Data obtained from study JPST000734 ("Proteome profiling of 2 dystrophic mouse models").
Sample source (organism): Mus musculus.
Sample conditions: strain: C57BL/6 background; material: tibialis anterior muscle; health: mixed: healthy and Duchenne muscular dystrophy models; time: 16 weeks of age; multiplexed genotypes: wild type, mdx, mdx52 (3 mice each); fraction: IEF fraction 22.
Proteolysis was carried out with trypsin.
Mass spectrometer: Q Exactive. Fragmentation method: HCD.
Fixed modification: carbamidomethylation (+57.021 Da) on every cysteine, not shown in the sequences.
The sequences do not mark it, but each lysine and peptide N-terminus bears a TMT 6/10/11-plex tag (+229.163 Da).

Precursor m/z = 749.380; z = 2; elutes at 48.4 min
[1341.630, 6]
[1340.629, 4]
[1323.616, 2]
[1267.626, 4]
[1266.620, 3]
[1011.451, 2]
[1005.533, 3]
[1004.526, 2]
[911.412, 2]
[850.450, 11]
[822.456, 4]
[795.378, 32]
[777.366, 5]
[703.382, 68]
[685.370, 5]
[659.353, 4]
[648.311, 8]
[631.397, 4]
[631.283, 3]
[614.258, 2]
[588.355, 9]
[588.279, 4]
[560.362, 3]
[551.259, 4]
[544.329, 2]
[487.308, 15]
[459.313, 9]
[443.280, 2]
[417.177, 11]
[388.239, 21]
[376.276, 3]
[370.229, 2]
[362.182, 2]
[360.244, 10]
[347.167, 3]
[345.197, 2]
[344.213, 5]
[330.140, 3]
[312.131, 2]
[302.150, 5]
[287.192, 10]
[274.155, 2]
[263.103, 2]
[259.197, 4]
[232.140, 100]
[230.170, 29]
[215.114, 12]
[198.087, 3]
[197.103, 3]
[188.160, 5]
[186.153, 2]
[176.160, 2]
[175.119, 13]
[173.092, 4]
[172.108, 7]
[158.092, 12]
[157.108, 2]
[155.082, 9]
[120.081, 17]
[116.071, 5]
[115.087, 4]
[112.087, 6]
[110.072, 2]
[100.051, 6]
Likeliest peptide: GTVTDFPGFDGR (99%)
Calculated monoisotopic mass: 1496.7462 Da | Intensity explained: 84% | Bonds covered: 11 of 11 | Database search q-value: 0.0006 | From protein: Annexin A5 (Anxa5, P48036) | Taxon: Mus musculus
Labelled peaks:
112.087 → immonium R-NH3
120.081 → immonium F
155.082 → int PG
157.108 → y1-H2O
158.092 → y1-NH3
175.119 → y1
215.114 → y2-NH3
230.170 → tag ion
232.140 → y2
259.197 → a1
263.103 → int DF
287.192 → b1
302.150 → int FPG
330.140 → y3-NH3
347.167 → y3
360.244 → a2
370.229 → b2-H2O
388.239 → b2
417.177 → int DFPG
459.313 → a3
487.308 → b3
551.259 → y5
560.362 → a4
588.355 → b4
631.283 → y6-NH3
648.311 → y6
685.370 → b5-H2O
703.382 → b5
777.366 → y7-H2O
795.378 → y7
822.456 → a6
850.450 → b6
1004.526 → b8
1005.533 → b8 isotope
1011.451 → y9
1266.620 → b10
1267.626 → b10 isotope